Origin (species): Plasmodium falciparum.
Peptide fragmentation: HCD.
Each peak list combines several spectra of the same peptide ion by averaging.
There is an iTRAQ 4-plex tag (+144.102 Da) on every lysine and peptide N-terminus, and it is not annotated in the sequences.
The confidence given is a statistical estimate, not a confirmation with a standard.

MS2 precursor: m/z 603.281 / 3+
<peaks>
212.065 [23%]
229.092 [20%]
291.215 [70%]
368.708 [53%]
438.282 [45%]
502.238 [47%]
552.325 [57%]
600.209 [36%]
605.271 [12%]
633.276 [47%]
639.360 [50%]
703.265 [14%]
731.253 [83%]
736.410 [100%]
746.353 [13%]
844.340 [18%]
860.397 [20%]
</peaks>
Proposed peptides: {"SS[Phospho]SNMINNPSNFK": "45%", "SSS[Phospho]NMINNPSNFK": "30%", "S[Phospho]SSNMINNPSNFK": "20%"}
Same sequence; the site is what is uncertain.
Fragment assignments (best match): 229.09 [NN internal], 291.22 [y1], 368.71 [y5++], 438.28 [y2], 502.24 [b4-H3PO4], 552.33 [y3], 600.21 [b4], 633.28 [b5-H3PO4], 639.36 [y4], 703.27 [a5], 731.25 [b5], 736.41 [y5], 746.35 [b6-H3PO4], 844.34 [b6], 860.40 [b7-H3PO4]